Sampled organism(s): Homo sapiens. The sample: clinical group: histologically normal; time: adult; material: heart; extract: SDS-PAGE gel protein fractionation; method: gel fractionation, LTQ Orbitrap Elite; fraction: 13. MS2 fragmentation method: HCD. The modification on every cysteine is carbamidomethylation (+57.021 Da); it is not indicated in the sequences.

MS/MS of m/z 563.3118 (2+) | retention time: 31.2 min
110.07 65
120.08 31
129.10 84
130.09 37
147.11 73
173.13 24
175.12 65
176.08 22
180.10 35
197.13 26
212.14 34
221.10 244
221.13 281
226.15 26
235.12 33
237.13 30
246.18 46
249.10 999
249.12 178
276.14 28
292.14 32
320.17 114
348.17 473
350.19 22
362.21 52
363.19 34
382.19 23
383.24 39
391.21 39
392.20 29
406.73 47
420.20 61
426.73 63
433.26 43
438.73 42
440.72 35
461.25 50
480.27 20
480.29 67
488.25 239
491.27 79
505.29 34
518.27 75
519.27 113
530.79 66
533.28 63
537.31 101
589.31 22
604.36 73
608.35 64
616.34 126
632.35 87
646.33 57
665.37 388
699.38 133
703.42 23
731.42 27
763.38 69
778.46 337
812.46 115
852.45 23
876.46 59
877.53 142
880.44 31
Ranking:
  [Gln->pyro-Glu]-QHVLGAGPHVK	very high, 99%
Modifications: cyclisation to pyroglutamate on the N-terminus | Molecular formula: C51H80N16O13 | Monoisotopic mass: 1124.6091 Da | Precursor error: -0.0 ppm | Intensity explained: 61% | Bonds covered: 9 of 10 | Protein: Cytochrome b-c1 complex subunit 2, mitochondrial (UQCRC2, P22695) | Position in protein: 290-300 | Observed mass: 1124.609 Da | Order not fixed by the main ion series: Q1-H2
Fragment assignments:
y1: 147.11
y2: 246.18
y3: 383.24
y4: 480.29
y5: 537.31
y6: 608.35
y7: 665.37
y8: 778.46
y9: 877.53
b2: 249.10
b3: 348.17
b4: 461.25
b5: 518.27
b6: 589.31
b7: 646.33
b9: 880.44
b9++: 440.72
y1-H2O: 129.10
y1-NH3: 130.09
b8-H2O++: 363.19
a2: 221.10
a3: 320.17
a4: 433.26
a9: 852.45
PH internal: 235.12
HV internal: 237.13
GPH internal: 292.14
GPHV internal: 391.21
immonium H: 110.07